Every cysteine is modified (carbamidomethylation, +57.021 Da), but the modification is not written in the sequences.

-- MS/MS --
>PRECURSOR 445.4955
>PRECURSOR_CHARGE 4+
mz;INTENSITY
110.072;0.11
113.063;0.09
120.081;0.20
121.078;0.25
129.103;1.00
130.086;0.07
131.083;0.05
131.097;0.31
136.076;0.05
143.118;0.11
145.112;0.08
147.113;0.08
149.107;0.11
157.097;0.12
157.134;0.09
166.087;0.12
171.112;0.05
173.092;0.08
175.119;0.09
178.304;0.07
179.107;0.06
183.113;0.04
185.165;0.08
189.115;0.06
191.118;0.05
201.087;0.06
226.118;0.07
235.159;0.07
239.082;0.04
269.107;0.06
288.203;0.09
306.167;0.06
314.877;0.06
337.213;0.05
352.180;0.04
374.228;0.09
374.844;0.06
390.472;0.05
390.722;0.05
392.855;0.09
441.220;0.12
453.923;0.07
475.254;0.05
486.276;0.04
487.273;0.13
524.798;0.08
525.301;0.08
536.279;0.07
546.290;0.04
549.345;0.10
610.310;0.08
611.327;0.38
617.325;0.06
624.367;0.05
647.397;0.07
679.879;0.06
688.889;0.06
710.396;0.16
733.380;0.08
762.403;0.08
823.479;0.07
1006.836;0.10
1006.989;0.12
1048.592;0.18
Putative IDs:
- GVVM(ox)EAKPQLVGIHER (secure, 99%)
Theoretical neutral mass: 1777.9509 Da
Matched intensity: 46%
Observed mass: 1777.953 Da
Order not shown by the fragments: G1-V2, A6-K7, P8-Q9, G12-I13, H14-E15
Fragment ions: 175.119 -> y1; 441.220 -> y3; 611.327 -> y5; 306.167 -> y5++; 710.396 -> y6; 823.479 -> y7; 1048.592 -> y9; 524.798 -> y9++; 624.367 -> y11++; 688.889 -> y12++; 762.403 -> y13++; 157.097 -> b2; 679.879 -> y12-H2O++; 129.103 -> a2; 143.118 -> GI-CO internal; 171.112 -> GI internal; 173.092 -> EA-CO internal; 201.087 -> EA internal; 226.118 -> PQ internal; 110.072 -> H immonium; 525.301 -> y9++ 13C

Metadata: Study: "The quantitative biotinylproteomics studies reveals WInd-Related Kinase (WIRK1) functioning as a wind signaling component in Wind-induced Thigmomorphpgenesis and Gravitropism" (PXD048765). Organism: Arabidopsis thaliana. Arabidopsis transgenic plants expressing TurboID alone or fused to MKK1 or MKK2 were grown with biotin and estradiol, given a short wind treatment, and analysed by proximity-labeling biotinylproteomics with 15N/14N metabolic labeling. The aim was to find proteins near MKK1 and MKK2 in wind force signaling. The instrument used was Orbitrap Fusion Lumos.